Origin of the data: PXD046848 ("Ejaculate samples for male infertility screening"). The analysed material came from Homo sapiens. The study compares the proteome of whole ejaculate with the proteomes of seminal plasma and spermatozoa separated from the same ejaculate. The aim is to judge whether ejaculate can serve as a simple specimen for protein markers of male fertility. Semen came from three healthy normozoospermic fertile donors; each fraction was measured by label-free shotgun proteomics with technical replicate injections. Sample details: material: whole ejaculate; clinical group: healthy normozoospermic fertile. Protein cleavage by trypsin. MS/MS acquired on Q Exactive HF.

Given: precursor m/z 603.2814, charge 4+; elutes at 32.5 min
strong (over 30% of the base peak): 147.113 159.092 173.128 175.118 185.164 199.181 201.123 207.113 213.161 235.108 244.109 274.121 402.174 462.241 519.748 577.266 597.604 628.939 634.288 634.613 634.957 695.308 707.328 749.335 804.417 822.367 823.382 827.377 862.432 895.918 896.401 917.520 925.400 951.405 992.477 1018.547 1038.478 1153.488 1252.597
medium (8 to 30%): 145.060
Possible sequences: {"GSFSIQHTYHVDIND(-18.01)HDWTR": 0.70, "GSFSIQHTYHVDINDHD(-18.01)WTR": 0.10, "other": 0.20}
From protein: Semenogelin-2 (SEMG2, Q02383)
Measured neutral mass: 2409.096 Da
Peaks accounted for for the leading candidate:
m/z 145.06: b(2)+
m/z 159.09: immonium W
m/z 175.12: y(1)+
m/z 274.12: b(3)-H2O+
m/z 402.17: internal HTY
m/z 462.24: y(3)+
m/z 519.75: y(8)++
m/z 577.27: y(4)+
m/z 597.60: y(14)+++
m/z 695.31: y(11)++
m/z 827.38: y(13)++
m/z 895.92: y(14)++
m/z 925.40: y(7)+
m/z 951.41: y(15)-NH3++
m/z 1038.48: y(8)+
m/z 1153.49: y(9)+